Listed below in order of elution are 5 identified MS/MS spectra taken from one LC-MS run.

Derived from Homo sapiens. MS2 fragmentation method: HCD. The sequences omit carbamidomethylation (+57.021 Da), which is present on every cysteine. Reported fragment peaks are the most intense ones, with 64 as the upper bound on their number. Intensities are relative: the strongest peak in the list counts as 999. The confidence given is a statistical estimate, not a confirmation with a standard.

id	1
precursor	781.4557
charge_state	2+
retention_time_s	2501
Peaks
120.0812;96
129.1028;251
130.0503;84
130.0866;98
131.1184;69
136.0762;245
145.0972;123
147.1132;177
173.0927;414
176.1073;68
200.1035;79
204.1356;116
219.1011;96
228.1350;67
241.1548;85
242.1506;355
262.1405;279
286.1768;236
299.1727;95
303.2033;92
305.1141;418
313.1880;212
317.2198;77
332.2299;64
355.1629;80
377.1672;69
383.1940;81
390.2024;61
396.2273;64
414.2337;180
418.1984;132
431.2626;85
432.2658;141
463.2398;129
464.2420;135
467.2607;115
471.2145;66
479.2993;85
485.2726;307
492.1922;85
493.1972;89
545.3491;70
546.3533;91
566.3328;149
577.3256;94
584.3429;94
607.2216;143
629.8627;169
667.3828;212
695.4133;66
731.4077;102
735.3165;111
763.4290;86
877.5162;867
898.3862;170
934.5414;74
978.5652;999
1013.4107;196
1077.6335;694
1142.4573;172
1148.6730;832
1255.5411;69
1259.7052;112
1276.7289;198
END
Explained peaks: 147.1132 (y1); 332.2299 (y3); 479.2993 (y4); 566.3328 (y5); 667.3828 (y6); 877.5162 (y8); 978.5652 (y9); 1077.6335 (y10); 1148.6730 (y11); 1276.7289 (y12); 695.4133 (y13^2+); 173.0927 (b2); 286.1768 (b3); 414.2337 (b4); 485.2726 (b5); 584.3429 (b6); 129.1028 (y1-H2O); 130.0866 (y1-NH3); 1259.7052 (y12-NH3); 629.8627 (y12-H2O^2+); 396.2273 (b4-H2O); 467.2607 (b5-H2O); 145.0972 (a2); 200.1035 (int QA); 242.1506 (int LQ); 299.1727 (int QAV); 313.1880 (int ALQ); 120.0812 (imm F)
Sequences that fit:
- TALQAVTPITSFGKK (prob. 99%)
Source protein: DCC-interacting protein 13-beta (APPL2, Q8NEU8)
Residues: 393-407
Taxon: Homo sapiens
Measured neutral mass: 1560.897 Da

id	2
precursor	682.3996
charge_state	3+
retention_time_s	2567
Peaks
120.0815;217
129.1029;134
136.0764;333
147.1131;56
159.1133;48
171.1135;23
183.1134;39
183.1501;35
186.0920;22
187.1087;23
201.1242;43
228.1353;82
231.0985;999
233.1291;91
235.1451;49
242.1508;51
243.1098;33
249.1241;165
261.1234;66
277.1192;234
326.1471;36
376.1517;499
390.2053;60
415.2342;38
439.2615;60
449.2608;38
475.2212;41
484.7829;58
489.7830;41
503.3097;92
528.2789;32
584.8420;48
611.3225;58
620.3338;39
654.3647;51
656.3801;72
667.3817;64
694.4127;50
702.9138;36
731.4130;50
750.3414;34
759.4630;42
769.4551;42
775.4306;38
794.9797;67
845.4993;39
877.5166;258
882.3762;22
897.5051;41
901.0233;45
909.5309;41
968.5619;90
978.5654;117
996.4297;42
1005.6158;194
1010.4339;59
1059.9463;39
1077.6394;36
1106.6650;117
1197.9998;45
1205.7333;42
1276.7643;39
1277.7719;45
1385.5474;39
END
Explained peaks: 147.1131 (y1); 667.3817 (y6); 877.5166 (y8); 439.2615 (y8^2+); 978.5654 (y9); 489.7830 (y9^2+); 1077.6394 (y10); 656.3801 (b6); 769.4551 (b7); 897.5051 (b8); 449.2608 (b8^2+); 968.5619 (b9); 484.7829 (b9^2+); 584.8420 (b11^2+); 129.1029 (y1-H2O); 731.4130 (b14-H2O^2+); 775.4306 (b15-NH3^2+); 120.0815 (imm F)
Sequences that fit:
- KLNQTALQAVTPITSFGKK (prob. 90%)
Source protein: DCC-interacting protein 13-beta (APPL2, Q8NEU8)
Residues: 389-407
Taxon: Homo sapiens
Measured neutral mass: 2044.177 Da

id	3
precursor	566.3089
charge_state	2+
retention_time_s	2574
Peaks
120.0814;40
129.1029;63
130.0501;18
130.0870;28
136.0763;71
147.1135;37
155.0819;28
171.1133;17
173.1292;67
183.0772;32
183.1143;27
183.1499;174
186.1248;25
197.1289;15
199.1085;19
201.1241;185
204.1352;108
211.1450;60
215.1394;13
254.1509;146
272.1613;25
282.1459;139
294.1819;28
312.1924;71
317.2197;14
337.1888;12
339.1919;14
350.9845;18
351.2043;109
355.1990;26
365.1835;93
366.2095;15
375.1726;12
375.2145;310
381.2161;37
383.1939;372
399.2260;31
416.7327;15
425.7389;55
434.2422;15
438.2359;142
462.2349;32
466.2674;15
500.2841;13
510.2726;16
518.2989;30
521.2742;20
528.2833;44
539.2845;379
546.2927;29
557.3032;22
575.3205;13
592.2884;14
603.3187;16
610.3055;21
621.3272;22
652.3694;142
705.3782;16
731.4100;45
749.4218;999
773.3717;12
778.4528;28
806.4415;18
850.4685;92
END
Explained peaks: 147.1135 (y1); 204.1352 (y2); 351.2043 (y3); 438.2359 (y4); 539.2845 (y5); 652.3694 (y6); 749.4218 (y7); 375.2145 (y7^2+); 850.4685 (y8); 425.7389 (y8^2+); 183.0772 (b2); 282.1459 (b3); 383.1939 (b4); 129.1029 (y1-H2O); 130.0870 (y1-NH3); 186.1248 (y2-H2O); 521.2742 (y5-H2O); 731.4100 (y7-H2O); 366.2095 (y7-H2O^2+); 416.7327 (y8-H2O^2+); 466.2674 (y9-H2O^2+); 365.1835 (b4-H2O); 462.2349 (b5-H2O); 575.3205 (b6-H2O); 155.0819 (a2); 254.1509 (a3); 355.1990 (a4); 557.3032 (precursor-H2O^2+); 171.1133 (int AV); 173.1292 (int VT-CO); 183.1143 (int VT-H2O); 183.1499 (int PI-CO); 197.1289 (int IT-H2O); 199.1085 (int TP); 201.1241 (int VT); 211.1450 (int PI); 215.1394 (int IT); 272.1613 (int AVT); 294.1819 (int TPI-H2O); 312.1924 (int TPI); 399.2260 (int PITS); 546.2927 (int PITSF); 603.3187 (int PITSFG); 120.0814 (imm F)
Sequences that fit:
- [-17.0265]-QAVTPITSFGK (prob. 99%)
Source protein: DCC-interacting protein 13-beta (APPL2, Q8NEU8)
Residues: 396-406
Taxon: Homo sapiens
Measured neutral mass: 1130.603 Da

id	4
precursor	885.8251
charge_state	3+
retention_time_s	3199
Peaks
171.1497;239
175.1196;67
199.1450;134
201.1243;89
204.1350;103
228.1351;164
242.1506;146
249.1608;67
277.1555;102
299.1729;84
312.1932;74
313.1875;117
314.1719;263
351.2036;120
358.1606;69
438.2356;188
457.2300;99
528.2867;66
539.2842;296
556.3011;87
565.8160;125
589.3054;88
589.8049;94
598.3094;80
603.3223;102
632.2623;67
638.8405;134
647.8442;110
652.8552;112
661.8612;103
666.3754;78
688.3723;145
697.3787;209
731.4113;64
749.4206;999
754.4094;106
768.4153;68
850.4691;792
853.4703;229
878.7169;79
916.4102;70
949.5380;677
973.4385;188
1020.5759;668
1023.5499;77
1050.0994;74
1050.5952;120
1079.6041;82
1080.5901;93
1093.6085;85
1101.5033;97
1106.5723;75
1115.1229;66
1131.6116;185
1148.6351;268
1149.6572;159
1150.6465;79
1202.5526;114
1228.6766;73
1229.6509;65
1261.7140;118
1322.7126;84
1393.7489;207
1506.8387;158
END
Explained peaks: 204.1350 (y2); 351.2036 (y3); 438.2356 (y4); 539.2842 (y5); 749.4206 (y7); 850.4691 (y8); 949.5380 (y9); 1020.5759 (y10); 1148.6351 (y11); 1261.7140 (y12); 1093.6085 (b10); 1322.7126 (b12); 661.8612 (b12^2+); 1393.7489 (b13); 697.3787 (b13^2+); 1506.8387 (b14); 853.4703 (b16^2+); 731.4113 (y7-H2O); 1131.6116 (y11-NH3); 565.8160 (y11-H2O^2+); 652.8552 (b12-H2O^2+); 688.3723 (b13-H2O^2+); 201.1243 (int VT); 228.1351 (int LN); 242.1506 (int LQ); 299.1729 (int QAV); 312.1932 (int TPI); 313.1875 (int ALQ)
Sequences that fit:
- [+43.0058]-NPEAVAIKLNQTALQAVTPITSFGK at M+1 (prob. 90%)
Source protein: DCC-interacting protein 13-beta (APPL2, Q8NEU8)
Residues: 382-406
Taxon: Homo sapiens
Measured neutral mass: 2654.453 Da (M+1 peak)

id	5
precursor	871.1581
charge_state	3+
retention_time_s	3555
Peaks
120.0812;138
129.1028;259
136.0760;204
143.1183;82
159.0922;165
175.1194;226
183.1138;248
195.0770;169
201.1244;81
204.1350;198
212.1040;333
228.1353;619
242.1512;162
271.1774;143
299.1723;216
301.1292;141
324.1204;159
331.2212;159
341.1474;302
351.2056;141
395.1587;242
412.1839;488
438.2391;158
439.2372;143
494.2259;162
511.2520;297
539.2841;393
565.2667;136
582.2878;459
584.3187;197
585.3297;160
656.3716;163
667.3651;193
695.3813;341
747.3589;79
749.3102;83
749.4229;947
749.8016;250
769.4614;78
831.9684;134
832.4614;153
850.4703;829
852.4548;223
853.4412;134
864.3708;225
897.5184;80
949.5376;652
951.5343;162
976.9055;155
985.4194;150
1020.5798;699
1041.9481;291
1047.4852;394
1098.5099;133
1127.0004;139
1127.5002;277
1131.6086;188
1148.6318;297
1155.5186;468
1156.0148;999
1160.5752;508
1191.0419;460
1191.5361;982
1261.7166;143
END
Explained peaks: 204.1350 (y2); 351.2056 (y3); 438.2391 (y4); 539.2841 (y5); 749.4229 (y7); 850.4703 (y8); 949.5376 (y9); 1020.5798 (y10); 1148.6318 (y11); 1261.7166 (y12); 212.1040 (b2); 341.1474 (b3); 412.1839 (b4); 511.2520 (b5); 582.2878 (b6); 695.3813 (b7); 831.9684 (b16^2+); 129.1028 (y1-H2O); 832.4614 (y8-H2O); 1131.6086 (y11-NH3); 195.0770 (b2-NH3); 324.1204 (b3-NH3); 395.1587 (b4-NH3); 494.2259 (b5-NH3); 565.2667 (b6-NH3); 667.3651 (b13-NH3^2+); 183.1138 (int VT-H2O); 201.1244 (int VT); 228.1353 (int LN); 242.1512 (int LQ); 299.1723 (int QAV); 120.0812 (imm F)
Sequences that fit:
- NPEAVAIKLNQTALQAVTPITSFGK (prob. 99%)
Source protein: DCC-interacting protein 13-beta (APPL2, Q8NEU8)
Residues: 382-406
Taxon: Homo sapiens
Measured neutral mass: 2610.452 Da